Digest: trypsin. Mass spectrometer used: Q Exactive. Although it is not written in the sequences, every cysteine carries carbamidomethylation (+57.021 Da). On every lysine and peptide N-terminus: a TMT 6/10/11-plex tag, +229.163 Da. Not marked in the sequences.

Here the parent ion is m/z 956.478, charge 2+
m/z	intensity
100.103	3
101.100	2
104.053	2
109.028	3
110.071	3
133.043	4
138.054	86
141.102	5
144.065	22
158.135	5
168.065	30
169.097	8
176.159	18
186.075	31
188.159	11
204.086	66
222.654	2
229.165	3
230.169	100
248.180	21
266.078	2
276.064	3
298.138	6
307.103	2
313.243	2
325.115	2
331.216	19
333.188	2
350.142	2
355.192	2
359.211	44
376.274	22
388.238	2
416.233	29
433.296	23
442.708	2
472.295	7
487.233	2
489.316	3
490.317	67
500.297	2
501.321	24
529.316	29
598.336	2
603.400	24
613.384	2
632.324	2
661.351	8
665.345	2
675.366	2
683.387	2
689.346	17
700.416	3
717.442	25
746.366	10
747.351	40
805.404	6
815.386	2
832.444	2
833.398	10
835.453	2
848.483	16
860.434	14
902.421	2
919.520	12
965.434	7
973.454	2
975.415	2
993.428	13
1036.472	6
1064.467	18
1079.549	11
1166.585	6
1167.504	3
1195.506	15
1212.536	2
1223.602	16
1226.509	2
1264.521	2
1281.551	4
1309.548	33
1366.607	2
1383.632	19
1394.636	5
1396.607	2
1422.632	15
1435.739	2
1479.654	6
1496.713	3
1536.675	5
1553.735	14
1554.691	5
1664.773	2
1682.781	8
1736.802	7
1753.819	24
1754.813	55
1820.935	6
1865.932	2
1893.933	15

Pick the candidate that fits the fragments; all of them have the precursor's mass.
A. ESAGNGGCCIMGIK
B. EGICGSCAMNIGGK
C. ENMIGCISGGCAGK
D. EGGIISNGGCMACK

It is B, EGICGSCAMNIGGK.

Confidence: 99%
Labelled peaks:
376.274  y1
433.296  y2
490.317  y3
603.400  y4
717.442  y5
848.483  y6
919.520  y7
1079.549  y8
1166.585  y9
1223.602  y10
1383.632  y11
1496.713  y12
1553.735  y13
359.211  b1
416.233  b2
529.316  b3
689.346  b4
746.366  b5
833.398  b6
993.428  b7
1064.467  b8
1195.506  b9
1309.548  b10
1422.632  b11
1479.654  b12
1536.675  b13
700.416  y5-NH3
1366.607  y11-NH3
815.386  b6-H2O
975.415  b7-H2O
331.216  a1
388.238  a2
501.321  a3
661.351  a4
805.404  a6
965.434  a7
1036.472  a8
1167.504  a9
1281.551  a10
1394.636  a11
104.053  Imm-M
133.043  Imm-C(cam)
230.169  intact tag